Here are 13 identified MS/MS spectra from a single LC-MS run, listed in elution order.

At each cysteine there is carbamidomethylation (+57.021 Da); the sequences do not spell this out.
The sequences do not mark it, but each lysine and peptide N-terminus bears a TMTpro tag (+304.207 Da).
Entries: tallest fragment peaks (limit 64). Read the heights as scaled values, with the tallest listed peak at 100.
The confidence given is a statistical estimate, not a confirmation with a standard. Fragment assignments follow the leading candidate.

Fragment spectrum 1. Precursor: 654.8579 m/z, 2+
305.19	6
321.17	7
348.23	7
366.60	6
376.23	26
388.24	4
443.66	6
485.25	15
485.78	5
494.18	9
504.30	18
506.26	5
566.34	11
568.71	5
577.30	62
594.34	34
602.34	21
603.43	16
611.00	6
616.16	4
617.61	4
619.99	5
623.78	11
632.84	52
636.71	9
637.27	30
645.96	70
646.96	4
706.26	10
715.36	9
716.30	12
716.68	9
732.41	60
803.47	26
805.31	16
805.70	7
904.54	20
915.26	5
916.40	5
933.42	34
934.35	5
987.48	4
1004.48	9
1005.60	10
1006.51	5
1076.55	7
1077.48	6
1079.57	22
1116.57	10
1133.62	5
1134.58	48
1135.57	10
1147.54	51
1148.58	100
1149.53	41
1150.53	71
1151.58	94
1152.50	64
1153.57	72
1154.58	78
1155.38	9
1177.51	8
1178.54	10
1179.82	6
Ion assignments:
506.26,y4
577.30,y5
706.26,y6
805.31,y7
933.42,y8
376.23,b1
504.30,b2
732.41,b4
803.47,b5
904.54,b6
1005.60,b7
1134.58,b8
388.24,y3-NH3
715.36,b4-NH3
987.48,b7-H2O
1116.57,b8-H2O
348.23,a1
645.96,p-H2O 2+
934.35,y8 M+1
1006.51,b7 M+1
1135.57,b8 M+1
Peptide call: AQVEATTER
ID confidence: 99%
Runners-up: none in contention
Calculated mass: 1307.7006 Da
Protein match: KanY protein (KY5_6795, A0A291QK33)
Order not shown by the fragments: none

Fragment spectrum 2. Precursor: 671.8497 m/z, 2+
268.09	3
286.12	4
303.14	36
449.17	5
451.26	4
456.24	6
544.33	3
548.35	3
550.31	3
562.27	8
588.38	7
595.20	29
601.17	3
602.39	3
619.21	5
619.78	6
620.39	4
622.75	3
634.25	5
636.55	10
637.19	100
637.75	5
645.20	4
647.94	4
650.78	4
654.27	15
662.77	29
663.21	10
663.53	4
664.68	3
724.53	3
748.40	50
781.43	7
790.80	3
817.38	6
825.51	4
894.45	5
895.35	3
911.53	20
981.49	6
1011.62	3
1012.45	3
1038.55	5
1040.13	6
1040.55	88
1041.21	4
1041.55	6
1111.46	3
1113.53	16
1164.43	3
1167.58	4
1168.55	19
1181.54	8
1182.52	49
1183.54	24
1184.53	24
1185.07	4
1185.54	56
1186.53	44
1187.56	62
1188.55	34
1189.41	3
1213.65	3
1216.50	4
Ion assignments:
303.14,y2
595.20,y4
781.43,y6
894.45,y7
981.49,y8
449.17,b2
562.27,b3
619.21,b4
748.40,b5
911.53,b6
1040.55,b7
1168.55,b8
286.12,y2-NH3
544.33,b3-H2O
662.77,p-H2O 2+
895.35,y7 M+1
Peptide call: GSLGEYEQR
ID confidence: 99%
Runners-up: none in contention
Calculated mass: 1341.6849 Da
Protein match: UPF0182 protein KY5_5326 (KY5_5326, A0A291QFT9)
Order not shown by the fragments: none

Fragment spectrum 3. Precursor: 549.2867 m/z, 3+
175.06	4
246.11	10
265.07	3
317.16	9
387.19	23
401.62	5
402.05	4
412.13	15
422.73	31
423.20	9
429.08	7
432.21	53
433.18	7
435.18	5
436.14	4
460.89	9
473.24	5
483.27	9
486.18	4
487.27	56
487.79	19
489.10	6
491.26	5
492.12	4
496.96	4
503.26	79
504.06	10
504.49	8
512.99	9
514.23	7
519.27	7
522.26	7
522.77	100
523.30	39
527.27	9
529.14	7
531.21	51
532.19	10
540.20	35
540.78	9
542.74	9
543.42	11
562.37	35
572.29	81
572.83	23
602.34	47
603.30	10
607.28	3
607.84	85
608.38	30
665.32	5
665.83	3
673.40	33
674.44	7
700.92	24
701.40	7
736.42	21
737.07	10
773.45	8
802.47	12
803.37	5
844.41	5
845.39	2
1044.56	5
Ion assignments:
175.06,y1
246.11,y2
317.16,y3
432.21,y4
503.26,y5
602.34,y6
673.40,y7
802.47,y8
542.74,y12 2+
491.26,b2
562.37,b3
773.45,b6
387.19,b6 2+
844.41,b7
422.73,b7 2+
487.27,b8 2+
1044.56,b9
522.77,b9 2+
572.29,b10 2+
607.84,b11 2+
665.32,b12 2+
700.92,b13 2+
736.42,b14 2+
473.24,b2-H2O
433.18,y4 M+1
504.06,y5 M+1
603.30,y6 M+1
674.44,y7 M+1
803.37,y8 M+1
845.39,b7 M+1
Peptide call: GEAPGGAEAVADAAR
ID confidence: 99%
Runners-up: none in contention
Calculated mass: 1644.8392 Da
Protein match: Molybdopterin-guanine dinucleotide biosynthesis protein MobA (KY5_4123, A0A291QBQ7)
Order not shown by the fragments: G1-E2, P4-G6

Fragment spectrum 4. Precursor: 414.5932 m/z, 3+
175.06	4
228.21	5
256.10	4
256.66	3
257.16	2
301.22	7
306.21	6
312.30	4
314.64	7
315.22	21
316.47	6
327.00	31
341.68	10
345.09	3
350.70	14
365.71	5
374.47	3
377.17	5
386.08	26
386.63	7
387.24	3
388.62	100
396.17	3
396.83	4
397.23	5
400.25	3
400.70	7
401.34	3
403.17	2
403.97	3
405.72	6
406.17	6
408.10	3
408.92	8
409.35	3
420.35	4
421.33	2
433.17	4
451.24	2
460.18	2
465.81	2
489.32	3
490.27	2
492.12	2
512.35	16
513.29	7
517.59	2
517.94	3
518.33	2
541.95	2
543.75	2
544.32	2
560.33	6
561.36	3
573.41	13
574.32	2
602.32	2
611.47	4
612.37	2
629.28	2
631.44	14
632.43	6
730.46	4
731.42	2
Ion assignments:
175.06,y1
312.30,y2
512.35,y4
611.47,y5
341.68,y6 2+
489.32,b2
560.33,b3
631.44,b4
730.46,b5
513.29,y4 M+1
632.43,b4 M+1
731.42,b5 M+1
Peptide call: LAAAVVTHR
ID confidence: 99%
Runners-up: none in contention
Calculated mass: 1240.7576 Da
Protein match: Nudix hydrolase family protein (KY5_6356, A0A291QIR2)
Order not shown by the fragments: L1-A2, V6-T7

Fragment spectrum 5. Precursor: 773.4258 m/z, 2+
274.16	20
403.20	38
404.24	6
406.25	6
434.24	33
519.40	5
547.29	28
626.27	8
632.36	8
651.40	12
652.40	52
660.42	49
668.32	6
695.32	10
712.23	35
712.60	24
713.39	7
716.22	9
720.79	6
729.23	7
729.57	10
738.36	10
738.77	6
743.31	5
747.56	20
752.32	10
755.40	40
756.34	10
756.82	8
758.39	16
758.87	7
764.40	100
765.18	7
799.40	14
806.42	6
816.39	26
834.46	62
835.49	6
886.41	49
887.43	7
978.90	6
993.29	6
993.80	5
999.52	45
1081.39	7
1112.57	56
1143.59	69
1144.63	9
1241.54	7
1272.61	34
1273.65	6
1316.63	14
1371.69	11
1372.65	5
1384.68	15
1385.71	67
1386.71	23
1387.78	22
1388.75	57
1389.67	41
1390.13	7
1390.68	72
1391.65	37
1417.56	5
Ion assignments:
274.16,y2
403.20,y3
712.23,y6
799.40,y7
886.41,y8
999.52,y9
1112.57,y10
434.24,b1
547.29,b2
660.42,b3
747.56,b4
834.46,b5
1143.59,b8
1272.61,b9
1371.69,b10
695.32,y6-NH3
729.57,b4-H2O
816.39,b5-H2O
406.25,a1
519.40,a2
632.36,a3
806.42,a5
764.40,p-H2O 2+
404.24,y3 M+1
835.49,b5 M+1
887.43,y8 M+1
1144.63,b8 M+1
1273.65,b9 M+1
1372.65,b10 M+1
Peptide call: ELLSSPPDEVR
ID confidence: 99%
Runners-up: none in contention
Calculated mass: 1544.8371 Da
Protein match: Methionine ABC transporter ATP-binding protein (KY5_5632, A0A291QFT4)
Order not shown by the fragments: P6-D8

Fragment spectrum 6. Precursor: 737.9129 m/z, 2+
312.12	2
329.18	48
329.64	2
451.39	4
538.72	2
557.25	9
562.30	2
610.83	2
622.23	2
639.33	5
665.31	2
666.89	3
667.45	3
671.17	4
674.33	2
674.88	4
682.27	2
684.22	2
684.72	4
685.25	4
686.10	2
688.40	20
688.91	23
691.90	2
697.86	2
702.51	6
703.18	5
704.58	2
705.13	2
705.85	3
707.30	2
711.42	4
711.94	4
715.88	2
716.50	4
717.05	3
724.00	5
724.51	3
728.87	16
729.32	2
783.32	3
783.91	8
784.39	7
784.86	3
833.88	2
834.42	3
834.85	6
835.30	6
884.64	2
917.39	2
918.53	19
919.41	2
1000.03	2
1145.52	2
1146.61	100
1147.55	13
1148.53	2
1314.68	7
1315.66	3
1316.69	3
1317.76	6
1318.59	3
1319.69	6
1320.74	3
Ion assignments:
329.18,y3
557.25,y5
562.30,b3
918.53,b6
1146.61,b8
312.12,y3-NH3
728.87,p-H2O 2+
919.41,b6 M+1
1147.55,b8 M+1
Peptide call: GTVQLDLDPGR
ID confidence: 85%
Runners-up: none in contention
Calculated mass: 1473.8112 Da
Protein match: Protein YobA (KY5_3983, A0A291QBC0)
Order not shown by the fragments: G1-V3, Q4-D6, L7-D8, P9-R11

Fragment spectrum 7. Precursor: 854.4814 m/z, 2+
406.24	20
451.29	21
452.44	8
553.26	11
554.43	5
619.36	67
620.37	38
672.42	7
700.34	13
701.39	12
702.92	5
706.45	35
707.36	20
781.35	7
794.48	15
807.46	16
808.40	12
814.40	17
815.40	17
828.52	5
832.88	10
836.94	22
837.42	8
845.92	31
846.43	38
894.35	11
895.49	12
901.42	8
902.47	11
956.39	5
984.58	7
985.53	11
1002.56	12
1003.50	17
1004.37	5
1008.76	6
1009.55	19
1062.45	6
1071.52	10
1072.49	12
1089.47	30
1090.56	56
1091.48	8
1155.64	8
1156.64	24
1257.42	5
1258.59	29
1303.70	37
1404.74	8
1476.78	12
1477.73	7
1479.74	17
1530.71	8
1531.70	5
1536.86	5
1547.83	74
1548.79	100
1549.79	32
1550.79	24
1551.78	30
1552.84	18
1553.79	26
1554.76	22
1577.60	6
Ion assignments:
451.29,y1
619.36,y3
706.45,y4
807.46,y5
894.35,y6
1155.64,y8
406.24,b1
553.26,b2
700.34,b3
814.40,b4
901.42,b5
1002.56,b6
1089.47,b7
984.58,b6-H2O
985.53,b6-NH3
1071.52,b7-H2O
1072.49,b7-NH3
672.42,a3
845.92,p-H2O 2+
846.43,p-NH3 2+
452.44,y1 M+1
554.43,b2 M+1
707.36,y4 M+1
Peptide call: TFFNSTSPAK
ID confidence: 99%
Runners-up: none in contention
Calculated mass: 1706.9489 Da
Protein match: Desferrioxamine E biosynthesis protein DesD, Siderophore synthetase superfamily, group C, Siderophore synthetase component, ligase (KY5_2924, A0A291Q8I5)
Order not shown by the fragments: P8-A9

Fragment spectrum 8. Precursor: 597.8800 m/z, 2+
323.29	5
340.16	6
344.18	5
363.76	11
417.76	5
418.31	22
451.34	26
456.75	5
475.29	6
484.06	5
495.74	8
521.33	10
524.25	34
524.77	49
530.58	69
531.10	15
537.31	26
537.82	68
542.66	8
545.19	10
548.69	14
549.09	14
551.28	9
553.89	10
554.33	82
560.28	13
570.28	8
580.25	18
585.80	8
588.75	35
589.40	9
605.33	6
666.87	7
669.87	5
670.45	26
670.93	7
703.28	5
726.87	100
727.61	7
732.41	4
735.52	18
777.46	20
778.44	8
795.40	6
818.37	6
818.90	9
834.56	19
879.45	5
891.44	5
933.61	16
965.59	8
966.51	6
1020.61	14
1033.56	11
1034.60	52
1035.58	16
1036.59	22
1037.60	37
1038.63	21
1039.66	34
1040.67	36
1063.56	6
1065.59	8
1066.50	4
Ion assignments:
777.46,y7
418.31,b1
475.29,b2
735.52,b4
834.56,b5
933.61,b6
1020.61,b7
344.18,y3-NH3
570.28,b3-H2O
588.75,p-H2O 2+
778.44,y7 M+1
Peptide call: LGLFVVSR
ID confidence: 90%
Runners-up: none in contention
Calculated mass: 1193.7457 Da
Order not shown by the fragments: L3-F4

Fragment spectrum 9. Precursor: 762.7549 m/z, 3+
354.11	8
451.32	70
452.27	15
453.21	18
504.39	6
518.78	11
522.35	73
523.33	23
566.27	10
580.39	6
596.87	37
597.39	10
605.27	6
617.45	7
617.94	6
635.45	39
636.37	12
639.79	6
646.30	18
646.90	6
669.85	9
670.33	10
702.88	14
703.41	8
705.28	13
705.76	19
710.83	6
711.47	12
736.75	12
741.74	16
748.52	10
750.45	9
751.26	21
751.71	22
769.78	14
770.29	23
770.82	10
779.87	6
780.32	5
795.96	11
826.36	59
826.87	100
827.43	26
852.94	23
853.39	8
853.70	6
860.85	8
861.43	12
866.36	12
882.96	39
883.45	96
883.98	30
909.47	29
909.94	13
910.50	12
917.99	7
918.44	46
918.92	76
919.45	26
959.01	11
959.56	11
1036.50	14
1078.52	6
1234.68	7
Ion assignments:
451.32,y1
522.35,y2
635.45,y3
748.52,y4
909.47,b6
669.85,b10 2+
705.76,b11 2+
770.29,b12 2+
826.87,b13 2+
883.45,b14 2+
918.92,b15 2+
504.39,y2-H2O
617.45,y3-H2O
452.27,y1 M+1
523.33,y2 M+1
636.37,y3 M+1
Peptide call: GGDYLVDQDAAEILAK
ID confidence: 90%
Runners-up: none in contention
Calculated mass: 2285.2400 Da
Order not shown by the fragments: G1-V6, D7-A10

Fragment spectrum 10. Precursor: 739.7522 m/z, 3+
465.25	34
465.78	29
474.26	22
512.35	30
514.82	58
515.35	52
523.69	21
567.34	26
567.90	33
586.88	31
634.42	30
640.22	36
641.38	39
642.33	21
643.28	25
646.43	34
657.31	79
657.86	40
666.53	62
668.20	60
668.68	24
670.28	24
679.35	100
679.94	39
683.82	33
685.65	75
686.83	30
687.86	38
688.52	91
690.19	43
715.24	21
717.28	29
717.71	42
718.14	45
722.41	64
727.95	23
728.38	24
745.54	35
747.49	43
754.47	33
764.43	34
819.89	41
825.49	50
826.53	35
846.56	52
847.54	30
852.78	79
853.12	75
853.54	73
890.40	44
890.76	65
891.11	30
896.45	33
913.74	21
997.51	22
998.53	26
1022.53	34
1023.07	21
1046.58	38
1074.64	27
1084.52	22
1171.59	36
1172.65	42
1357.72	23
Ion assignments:
512.35,y4
641.38,y5
754.47,y6
825.49,y7
896.45,y8
997.51,y9
1084.52,y10
1171.59,y11
634.42,b3
747.49,b4
846.56,b5
1046.58,b7
567.34,b8 2+
1022.53,b17 2+
642.33,y5 M+1
847.54,b5 M+1
Peptide call: TDLLVTVSSTAALESLHR
ID confidence: 90%
Runners-up: none in contention
Calculated mass: 2216.2337 Da
Protein match: Uncharacterized protein (KY5_4996, A0A291QEV6)
Order not shown by the fragments: T1-L3, T6-V7, S15-H17

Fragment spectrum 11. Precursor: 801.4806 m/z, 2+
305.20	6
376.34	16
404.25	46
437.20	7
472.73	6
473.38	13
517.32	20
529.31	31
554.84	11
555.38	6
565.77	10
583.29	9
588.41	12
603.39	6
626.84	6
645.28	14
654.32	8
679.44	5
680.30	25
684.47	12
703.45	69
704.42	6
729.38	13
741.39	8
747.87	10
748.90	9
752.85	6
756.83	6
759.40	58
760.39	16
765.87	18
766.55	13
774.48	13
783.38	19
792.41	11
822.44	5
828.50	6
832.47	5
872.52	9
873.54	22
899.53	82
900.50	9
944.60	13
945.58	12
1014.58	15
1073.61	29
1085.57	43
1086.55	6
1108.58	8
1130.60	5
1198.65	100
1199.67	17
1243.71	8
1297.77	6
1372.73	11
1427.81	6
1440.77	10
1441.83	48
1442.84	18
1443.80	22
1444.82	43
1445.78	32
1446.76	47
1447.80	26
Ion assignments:
529.31,y5
729.38,y7
828.50,y8
899.53,y9
1014.58,y10
1085.57,y11
1198.65,y12
404.25,b1
517.32,b2
588.41,b3
703.45,b4
774.48,b5
873.54,b6
944.60,b7
1073.61,b8
1130.60,b9
1243.71,b10
1427.81,b12
376.34,a1
792.41,p-H2O 2+
704.42,b4 M+1
900.50,y9 M+1
1086.55,y11 M+1
1199.67,y12 M+1
Peptide call: VIADAVAEGLIAR
ID confidence: 99%
Runners-up: none in contention
Calculated mass: 1600.9473 Da
Protein match: Small ribosomal subunit protein uS2 (rpsB, A0A291QG86)
Order not shown by the fragments: I11-A12

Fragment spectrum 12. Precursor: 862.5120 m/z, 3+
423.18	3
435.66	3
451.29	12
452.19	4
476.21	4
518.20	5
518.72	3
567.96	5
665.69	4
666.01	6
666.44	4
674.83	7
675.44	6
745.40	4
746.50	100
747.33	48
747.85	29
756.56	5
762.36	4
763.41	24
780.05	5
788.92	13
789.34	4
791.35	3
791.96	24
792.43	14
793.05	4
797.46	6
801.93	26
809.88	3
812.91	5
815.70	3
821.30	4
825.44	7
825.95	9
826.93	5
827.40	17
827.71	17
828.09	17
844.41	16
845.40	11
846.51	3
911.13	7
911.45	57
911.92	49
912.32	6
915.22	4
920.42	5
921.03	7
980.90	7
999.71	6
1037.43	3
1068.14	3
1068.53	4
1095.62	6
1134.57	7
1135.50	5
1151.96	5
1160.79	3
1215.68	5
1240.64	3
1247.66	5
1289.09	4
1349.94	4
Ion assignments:
451.29,y1
746.50,y4
1134.57,b8
1247.66,b9
674.83,b10 2+
756.56,b11 2+
791.96,b12 2+
827.71,b13 2+
920.42,b15 2+
1068.14,b18 2+
911.45,b15-H2O 2+
747.85,b11-H2O 2+ or b11-NH3 2+
452.19,y1 M+1
747.33,y4 M+1
1135.50,b8 M+1
Peptide call: TLLQM(ox)GAVLTYAASVPVVK
ID confidence: 90%
Runners-up: none in contention
Calculated mass: 2584.5159 Da
Order not shown by the fragments: T1-V8, S14-V15, P16-V18

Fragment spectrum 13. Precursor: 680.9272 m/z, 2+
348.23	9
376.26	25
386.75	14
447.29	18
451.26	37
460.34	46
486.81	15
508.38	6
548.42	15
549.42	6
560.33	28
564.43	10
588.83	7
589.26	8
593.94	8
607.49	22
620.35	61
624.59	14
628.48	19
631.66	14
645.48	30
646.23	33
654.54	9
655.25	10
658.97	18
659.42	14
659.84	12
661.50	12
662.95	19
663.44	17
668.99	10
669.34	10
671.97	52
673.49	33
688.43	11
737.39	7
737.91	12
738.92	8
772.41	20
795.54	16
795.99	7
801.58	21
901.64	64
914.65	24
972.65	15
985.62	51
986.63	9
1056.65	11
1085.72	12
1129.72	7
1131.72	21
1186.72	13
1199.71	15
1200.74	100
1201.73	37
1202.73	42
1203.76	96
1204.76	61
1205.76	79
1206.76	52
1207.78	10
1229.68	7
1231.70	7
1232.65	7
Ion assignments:
460.34,y4
589.26,y5
688.43,y6
801.58,y7
914.65,y8
985.62,y9
376.26,b1
447.29,b2
560.33,b3
673.49,b4
772.41,b5
901.64,b6
972.65,b7
1085.72,b8
1186.72,b9
348.23,a1
645.48,a4
671.97,p-H2O 2+
986.63,y9 M+1
Peptide call: AALLVEALTR
ID confidence: 99%
Runners-up: none in contention
Calculated mass: 1359.8410 Da
Protein match: Homoserine kinase (thrB, A0A291QFV4)
Order not shown by the fragments: none

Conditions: Derived from Streptomyces formicae. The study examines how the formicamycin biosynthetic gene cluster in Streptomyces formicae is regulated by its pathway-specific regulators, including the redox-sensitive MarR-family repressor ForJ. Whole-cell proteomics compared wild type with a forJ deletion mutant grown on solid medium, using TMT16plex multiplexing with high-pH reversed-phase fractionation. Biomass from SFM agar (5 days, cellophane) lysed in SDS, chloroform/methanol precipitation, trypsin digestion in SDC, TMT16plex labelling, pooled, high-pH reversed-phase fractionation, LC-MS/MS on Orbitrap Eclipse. Sample conditions: material: whole-cell biomass; medium: SFM agar; time: 5 days growth. The proteins had been digested by trypsin. How were the spectra acquired? On Orbitrap Eclipse, using CID. Low-resolution MS/MS; allow 0.5 m/z on fragment masses.